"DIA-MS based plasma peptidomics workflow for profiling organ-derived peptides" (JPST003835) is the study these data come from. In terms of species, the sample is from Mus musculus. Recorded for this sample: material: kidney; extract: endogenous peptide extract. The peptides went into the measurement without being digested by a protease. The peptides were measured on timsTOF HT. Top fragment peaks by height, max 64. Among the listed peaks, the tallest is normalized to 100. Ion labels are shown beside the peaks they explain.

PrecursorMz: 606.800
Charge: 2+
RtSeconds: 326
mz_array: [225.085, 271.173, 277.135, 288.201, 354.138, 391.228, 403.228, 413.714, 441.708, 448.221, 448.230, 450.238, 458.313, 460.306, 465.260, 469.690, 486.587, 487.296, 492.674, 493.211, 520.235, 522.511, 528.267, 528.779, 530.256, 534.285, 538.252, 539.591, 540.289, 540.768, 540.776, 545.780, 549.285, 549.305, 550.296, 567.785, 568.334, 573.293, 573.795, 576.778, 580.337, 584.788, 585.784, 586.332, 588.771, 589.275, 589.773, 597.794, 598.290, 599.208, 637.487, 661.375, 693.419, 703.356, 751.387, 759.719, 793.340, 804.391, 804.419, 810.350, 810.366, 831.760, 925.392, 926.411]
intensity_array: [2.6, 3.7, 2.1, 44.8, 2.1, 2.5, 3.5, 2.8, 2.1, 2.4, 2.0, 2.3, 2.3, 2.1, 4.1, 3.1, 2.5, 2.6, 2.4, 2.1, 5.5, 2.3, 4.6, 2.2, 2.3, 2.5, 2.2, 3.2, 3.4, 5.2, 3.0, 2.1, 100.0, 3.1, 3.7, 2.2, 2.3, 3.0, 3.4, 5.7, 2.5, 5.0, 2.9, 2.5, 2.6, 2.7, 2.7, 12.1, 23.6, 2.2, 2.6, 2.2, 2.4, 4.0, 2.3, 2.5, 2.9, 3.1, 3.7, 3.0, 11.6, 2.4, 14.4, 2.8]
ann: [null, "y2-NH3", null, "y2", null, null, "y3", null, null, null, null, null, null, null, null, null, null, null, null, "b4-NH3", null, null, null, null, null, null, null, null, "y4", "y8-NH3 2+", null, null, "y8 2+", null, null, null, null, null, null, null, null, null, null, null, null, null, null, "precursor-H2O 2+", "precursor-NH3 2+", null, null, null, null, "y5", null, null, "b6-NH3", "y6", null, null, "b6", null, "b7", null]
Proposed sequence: DHRTYHDLR [90%]
Calculated monoisotopic mass: 1211.5796 Da | Neutral mass: 1211.585 Da